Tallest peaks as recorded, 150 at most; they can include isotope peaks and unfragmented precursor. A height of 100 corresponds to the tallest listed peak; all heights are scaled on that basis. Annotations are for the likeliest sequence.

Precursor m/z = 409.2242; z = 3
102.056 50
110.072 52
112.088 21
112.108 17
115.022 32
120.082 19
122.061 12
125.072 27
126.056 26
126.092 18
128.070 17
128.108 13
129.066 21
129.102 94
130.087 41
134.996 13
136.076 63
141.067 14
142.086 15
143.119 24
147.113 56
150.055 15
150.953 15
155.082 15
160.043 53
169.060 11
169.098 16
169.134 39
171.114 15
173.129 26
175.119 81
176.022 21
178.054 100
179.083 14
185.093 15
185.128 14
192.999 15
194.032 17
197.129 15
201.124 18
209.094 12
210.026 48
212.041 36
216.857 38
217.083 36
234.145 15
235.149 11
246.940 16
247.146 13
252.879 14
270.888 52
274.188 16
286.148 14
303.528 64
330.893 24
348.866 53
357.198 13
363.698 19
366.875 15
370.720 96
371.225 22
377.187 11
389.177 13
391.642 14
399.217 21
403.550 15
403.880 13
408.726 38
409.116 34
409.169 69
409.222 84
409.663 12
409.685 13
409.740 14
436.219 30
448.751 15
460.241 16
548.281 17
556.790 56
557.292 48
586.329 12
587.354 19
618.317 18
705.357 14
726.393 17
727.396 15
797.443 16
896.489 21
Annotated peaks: y1 +K 147.113 | y2 +S 234.145 | y6 726.393 | y6++ 363.698 | y7++ +A 399.217 | y8 +V 896.489 | y8++ 448.751 | y10++ +SE 556.790 | b2 +IS 201.124 | y1-H2O 129.102 | y1-NH3 130.087 | y10-NH3++ 548.281 | a2 173.129 | precursor-NH3+++ 403.550 | precursor+++ 409.222 | imm E 102.056 | imm H 110.072 | y10++ isotope 557.292 | y6 isotope 727.396
Best hit: ISEVAHNIQSK
Probability: 99%
Calculated mass: 1224.6463 Da | Backbone bonds with an ion: 7 of 10 | Precursor neutral mass: 1224.651 Da | Stretches of unproven order: H6-Q9

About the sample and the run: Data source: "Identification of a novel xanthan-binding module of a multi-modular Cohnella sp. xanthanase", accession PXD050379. The sample comes from Cohnella sp. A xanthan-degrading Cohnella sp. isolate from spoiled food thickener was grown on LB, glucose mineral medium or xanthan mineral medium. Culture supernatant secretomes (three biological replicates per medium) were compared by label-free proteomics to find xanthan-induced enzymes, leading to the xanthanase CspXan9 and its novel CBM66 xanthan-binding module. Conditions of this sample: strain: 56 VKM B-36720; genome: JAZDQE000000000; material: culture supernatant (secretome); extract: in-gel tryptic digest. The proteins were cleaved with trypsin. Instrument: Q Exactive HF, HCD.